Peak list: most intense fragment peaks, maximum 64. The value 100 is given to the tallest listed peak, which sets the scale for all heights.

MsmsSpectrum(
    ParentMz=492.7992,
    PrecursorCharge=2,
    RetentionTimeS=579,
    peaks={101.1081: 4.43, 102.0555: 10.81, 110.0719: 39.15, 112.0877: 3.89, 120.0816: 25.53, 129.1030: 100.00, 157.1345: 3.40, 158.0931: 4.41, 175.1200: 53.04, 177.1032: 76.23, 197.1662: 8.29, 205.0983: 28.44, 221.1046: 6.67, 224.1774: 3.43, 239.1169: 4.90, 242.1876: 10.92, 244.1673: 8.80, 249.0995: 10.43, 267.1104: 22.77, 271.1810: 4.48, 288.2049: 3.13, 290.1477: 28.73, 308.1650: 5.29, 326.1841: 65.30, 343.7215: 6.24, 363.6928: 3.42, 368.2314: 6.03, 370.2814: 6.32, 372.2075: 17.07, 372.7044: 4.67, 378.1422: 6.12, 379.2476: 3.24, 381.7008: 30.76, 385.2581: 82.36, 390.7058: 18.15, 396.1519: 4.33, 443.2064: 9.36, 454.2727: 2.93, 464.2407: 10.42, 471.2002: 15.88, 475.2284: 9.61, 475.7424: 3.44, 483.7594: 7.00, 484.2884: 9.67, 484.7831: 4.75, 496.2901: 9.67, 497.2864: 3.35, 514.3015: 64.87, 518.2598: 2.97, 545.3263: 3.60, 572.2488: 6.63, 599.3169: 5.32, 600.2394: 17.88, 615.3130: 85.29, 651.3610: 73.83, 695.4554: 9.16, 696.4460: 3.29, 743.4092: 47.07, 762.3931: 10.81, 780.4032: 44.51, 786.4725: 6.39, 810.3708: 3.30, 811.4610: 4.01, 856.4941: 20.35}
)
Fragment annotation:
- 175.1200: y1
- 290.1477: y2
- 518.2598: y4
- 615.3130: y5
- 743.4092: y6
- 372.2075: y6++
- 856.4941: y7
- 242.1876: b2
- 370.2814: b3
- 695.4554: b6
- 158.0931: y1-NH3
- 363.6928: y6-NH3++
- 224.1774: b2-H2O
- 101.1081: a1
- 484.2884: prec-NH3++
- 112.0877: immonium R-NH3
Candidate sequences:
1. KIKPLDDR (99%)
Molecular formula: C43H77N13O13
Bond coverage: 6 of 7
Protein's organism: Acididesulfobacillus acetoxydans
Neutral mass: 983.584 Da
Residues whose order the peaks leave open: L5-D6
Likely interfering peptide: GFEHEPLR, charge 2, m/z 492.75; its peaks: b2 205.0983, y2 288.2049, y3 385.2581, b4 471.2002, y4 514.3015, y5 651.3610, y6 780.4032

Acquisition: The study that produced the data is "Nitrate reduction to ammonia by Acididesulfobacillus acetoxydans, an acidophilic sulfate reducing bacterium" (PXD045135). The origin of the sample is Acididesulfobacillus acetoxydans. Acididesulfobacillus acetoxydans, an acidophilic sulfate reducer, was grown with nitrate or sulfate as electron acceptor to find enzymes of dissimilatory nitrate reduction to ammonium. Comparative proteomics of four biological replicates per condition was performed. The sample: strain: DSM 29876; material: cells; medium: anoxic basal medium with glycerol and yeast extract; time: mid-exponential phase; treatment: nitrate as electron acceptor (20 mM nitrate). Proteolytic enzyme: trypsin. Tandem mass spectra were obtained on Orbitrap Exploris 480 by means of HCD fragmentation.